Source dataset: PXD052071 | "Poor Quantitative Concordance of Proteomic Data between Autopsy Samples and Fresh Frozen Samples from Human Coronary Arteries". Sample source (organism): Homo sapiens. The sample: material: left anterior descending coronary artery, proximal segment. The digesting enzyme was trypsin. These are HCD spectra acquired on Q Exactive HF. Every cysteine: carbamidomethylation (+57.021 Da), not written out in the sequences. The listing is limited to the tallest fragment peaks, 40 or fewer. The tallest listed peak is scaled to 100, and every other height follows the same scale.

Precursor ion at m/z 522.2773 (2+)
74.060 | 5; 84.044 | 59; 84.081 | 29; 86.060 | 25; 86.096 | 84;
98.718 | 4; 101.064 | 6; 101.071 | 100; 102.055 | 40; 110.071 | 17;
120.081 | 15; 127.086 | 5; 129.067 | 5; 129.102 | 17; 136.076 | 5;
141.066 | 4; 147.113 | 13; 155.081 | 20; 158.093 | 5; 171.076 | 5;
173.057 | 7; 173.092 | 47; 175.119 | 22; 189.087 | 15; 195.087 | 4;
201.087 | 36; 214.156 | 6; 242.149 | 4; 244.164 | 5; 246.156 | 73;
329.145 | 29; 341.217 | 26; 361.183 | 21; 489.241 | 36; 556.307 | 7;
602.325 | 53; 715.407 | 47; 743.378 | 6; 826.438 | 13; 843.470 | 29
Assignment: AEQLLQDAR
Conf.: very strong, 99%
Modifications: none
Molecular formula: C43H74N14O16
Calculated monoisotopic mass: 1042.5407 Da
Mass error: -0.6 ppm
Source protein: Laminin subunit beta-2 (LAMB2, P55268)
Position in protein: 1583-1591
Organism: Homo sapiens
Order not shown by the fragments: A1-E2
Fragment matches: imm(Q) at 101.071, imm(L/I) at 86.096, y2 at 246.156, imm(E-H2O) at 84.044, y5 at 602.325, y6 at 715.407, a2 at 173.092, imm(E) at 102.055, b2 at 201.087, y4 at 489.241, b3 at 329.145, y7 at 843.470, y1 at 175.119, y3 at 361.183, y7-NH3 at 826.438, QL-CO internal at 214.156, y1-NH3 at 158.093, QL internal at 242.149